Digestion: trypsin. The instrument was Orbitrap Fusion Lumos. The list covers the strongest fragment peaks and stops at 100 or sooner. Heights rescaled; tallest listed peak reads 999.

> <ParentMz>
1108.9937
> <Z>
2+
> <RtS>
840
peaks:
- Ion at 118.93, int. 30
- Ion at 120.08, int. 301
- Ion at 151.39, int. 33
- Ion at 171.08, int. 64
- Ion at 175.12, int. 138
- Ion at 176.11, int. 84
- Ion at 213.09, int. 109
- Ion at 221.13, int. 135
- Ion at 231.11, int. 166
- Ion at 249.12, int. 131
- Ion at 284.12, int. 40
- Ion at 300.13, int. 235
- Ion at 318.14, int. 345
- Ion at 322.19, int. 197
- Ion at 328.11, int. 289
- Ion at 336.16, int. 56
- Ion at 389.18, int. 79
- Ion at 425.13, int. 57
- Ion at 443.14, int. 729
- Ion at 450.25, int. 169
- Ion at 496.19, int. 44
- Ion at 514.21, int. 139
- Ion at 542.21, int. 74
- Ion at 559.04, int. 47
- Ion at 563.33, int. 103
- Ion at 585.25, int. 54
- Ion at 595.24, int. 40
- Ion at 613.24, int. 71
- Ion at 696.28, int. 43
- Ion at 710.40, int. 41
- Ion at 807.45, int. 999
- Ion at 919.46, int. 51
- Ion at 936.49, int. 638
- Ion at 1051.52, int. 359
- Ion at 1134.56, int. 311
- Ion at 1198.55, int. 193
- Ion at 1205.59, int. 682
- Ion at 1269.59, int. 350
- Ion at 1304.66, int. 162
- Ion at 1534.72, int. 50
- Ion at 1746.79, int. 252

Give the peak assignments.
  175.12 y1 +R
  322.19 y2 +F
  450.25 y3 +Q
  563.33 y4 +L
  710.40 y5 +F
  807.45 y6 +P
  936.49 y7 +E
  1051.52 y8 +D
  1198.55 y9 +M(ox)
  1269.59 y10 +A
  249.12 b2 +FT
  336.16 b3 +S
  919.46 y7-NH3
  1134.56 y9-CH4SO
  1205.59 y10-CH4SO
  1304.66 y11-CH4SO
  1534.72 y13-CH4SO
  1746.79 y15-CH4SO
  231.11 b2-H2O
  318.14 b3-H2O
  389.18 b4-H2O
  221.13 a2
  213.09 internal-PD
  328.11 internal-PDD
  443.14 internal-PDDD
  542.21 internal-PDDDV
  613.24 internal-PDDDVA
  120.08 imm. F

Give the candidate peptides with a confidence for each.
FTSAPDDDVAM(ox)DEPFLQFR [secure]

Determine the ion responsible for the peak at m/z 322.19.
The ion y2 gives the peak at m/z 322.19; it corresponds to the last 2 residues (FR), charge 1+.

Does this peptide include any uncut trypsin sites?
Zero.

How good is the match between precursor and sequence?
Using the theoretical m/z of 1108.9939, one obtains an error of -0.2 ppm.

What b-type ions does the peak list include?
b2 and b3.